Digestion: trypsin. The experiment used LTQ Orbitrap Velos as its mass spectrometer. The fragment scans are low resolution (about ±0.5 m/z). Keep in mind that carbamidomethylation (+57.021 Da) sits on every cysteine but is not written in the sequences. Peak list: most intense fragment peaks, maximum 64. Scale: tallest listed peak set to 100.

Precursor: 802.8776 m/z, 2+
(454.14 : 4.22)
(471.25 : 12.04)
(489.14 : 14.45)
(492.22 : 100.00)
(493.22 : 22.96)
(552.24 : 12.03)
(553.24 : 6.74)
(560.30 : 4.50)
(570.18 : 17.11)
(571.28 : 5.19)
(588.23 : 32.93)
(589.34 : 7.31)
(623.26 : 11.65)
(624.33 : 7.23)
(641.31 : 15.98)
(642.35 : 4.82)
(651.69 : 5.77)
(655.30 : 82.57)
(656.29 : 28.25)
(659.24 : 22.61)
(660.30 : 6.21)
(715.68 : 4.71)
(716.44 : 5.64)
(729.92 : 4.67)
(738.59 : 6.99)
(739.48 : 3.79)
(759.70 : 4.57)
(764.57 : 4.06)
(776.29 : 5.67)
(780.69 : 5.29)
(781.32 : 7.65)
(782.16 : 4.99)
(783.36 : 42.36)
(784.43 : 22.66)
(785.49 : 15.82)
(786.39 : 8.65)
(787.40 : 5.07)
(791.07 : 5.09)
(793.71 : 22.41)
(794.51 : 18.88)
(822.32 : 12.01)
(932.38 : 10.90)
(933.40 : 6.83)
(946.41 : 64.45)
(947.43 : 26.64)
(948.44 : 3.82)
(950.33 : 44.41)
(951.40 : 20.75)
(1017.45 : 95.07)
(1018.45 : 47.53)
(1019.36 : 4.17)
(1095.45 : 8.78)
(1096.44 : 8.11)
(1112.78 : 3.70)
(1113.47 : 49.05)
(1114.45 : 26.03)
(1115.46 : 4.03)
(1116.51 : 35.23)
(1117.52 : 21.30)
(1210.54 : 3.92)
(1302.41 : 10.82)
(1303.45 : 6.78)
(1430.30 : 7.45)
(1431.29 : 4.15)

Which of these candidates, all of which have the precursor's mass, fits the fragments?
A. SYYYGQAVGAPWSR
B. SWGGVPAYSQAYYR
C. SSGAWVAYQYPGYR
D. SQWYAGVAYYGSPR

Pick C, SSGAWVAYQYPGYR. b and y ions that find a matching peak: 3 for A, 5 for B, 18 for C and 2 for D.

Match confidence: confident
Matched peaks: b5-H2O+ 471.25, b5+ 489.14, y4+ 492.22, y4+ M+1 493.22, a6+ 560.30, b6-H2O+ 570.18, b6-H2O+ M+1 571.28, b6+ 588.23, b6+ M+1 589.34, b7-H2O+ 641.31, b7-H2O+ M+1 642.35, y10++ 651.69, y5+ 655.30, y5+ M+1 656.29, b7+ 659.24, b7+ M+1 660.30, y6+ 783.36, y6+ M+1 784.43, precursor-H2O++ 793.71, b8+ 822.32, b9-H2O+ 932.38, y7+ 946.41, y7+ M+1 947.43, b9+ 950.33, b9+ M+1 951.40, y8+ 1017.45, y8+ M+1 1018.45, b10-H2O+ 1095.45, b10+ 1113.47, b10+ M+1 1114.45, y9+ 1116.51, y9+ M+1 1117.52, b11+ 1210.54